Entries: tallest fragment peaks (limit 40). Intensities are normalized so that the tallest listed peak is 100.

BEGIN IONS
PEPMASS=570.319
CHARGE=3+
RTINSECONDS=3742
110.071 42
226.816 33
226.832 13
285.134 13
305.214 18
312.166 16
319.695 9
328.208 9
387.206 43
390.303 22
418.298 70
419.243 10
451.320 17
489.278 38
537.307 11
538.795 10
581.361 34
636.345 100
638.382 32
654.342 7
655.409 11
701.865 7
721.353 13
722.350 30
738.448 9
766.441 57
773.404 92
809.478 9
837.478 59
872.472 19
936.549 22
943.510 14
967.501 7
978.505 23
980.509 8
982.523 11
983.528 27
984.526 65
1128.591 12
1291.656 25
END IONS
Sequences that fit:
- [+304.2071]-IYGQAVHFVNTR, confident
Mods: a TMTpro tag on the N-terminus
Elemental formula: C72[13C]7H122N20[15N]2O20
Share of listed intensity explained: 69%
Precursor neutral mass: 1707.935 Da
Residues whose order the peaks leave open: V9-R12
Ion assignments: {"H immonium": 110.071, "int. HF": 285.134, "intact tag": 305.214, "y6^2": 387.206, "a1": 390.303, "b1": 418.298, "y4": 489.278, "b7^2": 537.307, "b2": 581.361, "y5": 636.345, "b3": 638.382, "a4": 738.448, "b4": 766.441, "y6": 773.404, "a5": 809.478, "b5": 837.478, "y7": 872.472, "b6": 936.549, "y8": 943.510, "y10": 1128.591, "y11": 1291.656}

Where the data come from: Proteolysis: trypsin. The instrument was Orbitrap Fusion Lumos.